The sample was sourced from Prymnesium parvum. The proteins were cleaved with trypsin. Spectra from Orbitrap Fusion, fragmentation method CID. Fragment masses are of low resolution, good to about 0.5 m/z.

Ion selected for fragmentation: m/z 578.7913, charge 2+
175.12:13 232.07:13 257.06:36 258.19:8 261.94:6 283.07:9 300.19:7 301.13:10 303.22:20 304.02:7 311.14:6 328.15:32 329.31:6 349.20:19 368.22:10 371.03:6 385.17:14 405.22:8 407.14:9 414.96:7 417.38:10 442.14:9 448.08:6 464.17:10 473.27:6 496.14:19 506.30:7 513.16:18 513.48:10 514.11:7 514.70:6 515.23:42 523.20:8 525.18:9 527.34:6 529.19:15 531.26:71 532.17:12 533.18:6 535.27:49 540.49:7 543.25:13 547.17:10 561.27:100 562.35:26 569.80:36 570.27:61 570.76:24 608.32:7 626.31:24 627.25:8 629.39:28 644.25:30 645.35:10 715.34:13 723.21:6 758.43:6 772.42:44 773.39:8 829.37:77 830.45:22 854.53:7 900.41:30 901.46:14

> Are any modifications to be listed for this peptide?
Negative.

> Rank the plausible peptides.
1. AGQAGGAINNAGR (almost certain)

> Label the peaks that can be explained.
{"829.37": "y9", "531.26": "y5", "772.42": "y8", "515.23": "y11++", "257.06": "b3", "569.80": "precursor-H2O++", "328.15": "b4", "900.41": "y10", "644.25": "y6", "626.31": "b8", "830.45": "y9 iso1", "303.22": "y3", "496.14": "b7-NH3", "513.16": "b7", "385.17": "b5", "901.46": "y10 iso1", "232.07": "y2", "543.25": "y12++", "715.34": "y7", "175.12": "y1", "532.17": "y5 iso1", "645.35": "y6 iso1", "442.14": "b6", "773.39": "y8 iso1", "300.19": "a4", "608.32": "b8-H2O", "311.14": "b4-NH3"}

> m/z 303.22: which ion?
mz=303.22; ion=y3; description=the last 3 residues (AGR), charge 1+

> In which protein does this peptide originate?
Right handed beta helix domain-containing protein (AB1Y20_013960, A0AB34IHZ4), residues 206 to 218.

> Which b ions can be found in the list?
b3, b4, b5, b6, b7 and b8.

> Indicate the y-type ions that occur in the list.
y1, y2, y3, y5, y6, y7, y8, y9, y10, y11 and y12.